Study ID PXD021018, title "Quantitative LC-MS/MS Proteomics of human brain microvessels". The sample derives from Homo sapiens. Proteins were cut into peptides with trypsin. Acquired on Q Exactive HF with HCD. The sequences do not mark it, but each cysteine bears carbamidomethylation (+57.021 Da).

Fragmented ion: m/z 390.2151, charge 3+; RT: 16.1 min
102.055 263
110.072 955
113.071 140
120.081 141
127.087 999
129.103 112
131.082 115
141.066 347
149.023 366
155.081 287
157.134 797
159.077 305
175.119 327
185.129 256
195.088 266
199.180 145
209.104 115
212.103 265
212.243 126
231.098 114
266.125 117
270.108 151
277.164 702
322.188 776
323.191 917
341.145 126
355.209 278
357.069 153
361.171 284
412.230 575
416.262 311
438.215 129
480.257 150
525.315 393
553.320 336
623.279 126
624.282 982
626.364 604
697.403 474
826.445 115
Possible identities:
1. LAGTEATLGHAK (high)
Chemical formula: C50H85N15O17; Bonds covered: 7 of 11
Labelled peaks: 102.055: imm E, 110.072: imm H, 129.103: y1-H2O+, 157.134: a2+, 185.129: b2+, 266.125: int(GHA), 355.209: y3+, 412.230: y4+, 525.315: y5+, 626.364: y6+, 697.403: y7+, 826.445: y8+